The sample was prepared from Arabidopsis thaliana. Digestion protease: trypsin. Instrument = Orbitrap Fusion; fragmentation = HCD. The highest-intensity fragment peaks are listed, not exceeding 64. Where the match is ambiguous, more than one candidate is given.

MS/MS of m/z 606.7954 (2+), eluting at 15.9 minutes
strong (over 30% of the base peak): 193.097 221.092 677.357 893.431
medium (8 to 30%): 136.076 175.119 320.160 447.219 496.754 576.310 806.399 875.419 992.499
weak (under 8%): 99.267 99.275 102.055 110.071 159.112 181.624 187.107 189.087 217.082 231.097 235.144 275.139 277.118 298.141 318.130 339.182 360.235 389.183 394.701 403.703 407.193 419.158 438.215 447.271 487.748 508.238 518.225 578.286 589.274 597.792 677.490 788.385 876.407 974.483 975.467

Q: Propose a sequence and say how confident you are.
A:
1) GYVSETESGKR (99%)

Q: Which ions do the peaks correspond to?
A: y8 (893.431); a2 (193.097); b2 (221.092); y6 (677.357); y7 (806.399); y9 (992.499); y9^2 (496.754); y8^2 (447.219); b3 (320.160); y5 (576.310); immonium Y (136.076); y1 (175.119); y8-H2O (875.419); y4 (447.271); internal VS (187.107); y9-H2O^2 (487.748); y8-H2O^2 (438.215); y3 (360.235); prec-H2O^2 (597.792); b4 (407.193); b4-H2O (389.183); y7-H2O (788.385); internal SE (217.082); y7^2 (403.703); y6^2 (339.182); y7-H2O^2 (394.701); y10^2 (578.286); y8-NH3 (876.407); internal SE-CO (189.087); internal VS-CO (159.112); y9-H2O (974.483); b5-H2O (518.225); internal ET (231.097); internal SET (318.130); y9-NH3 (975.467); immonium E (102.055)

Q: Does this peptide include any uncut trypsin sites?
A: After K10; 1 in total.

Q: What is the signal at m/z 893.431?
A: That's y8 at m/z 893.431, in other words the last 8 residues (SETESGKR), charge 1+.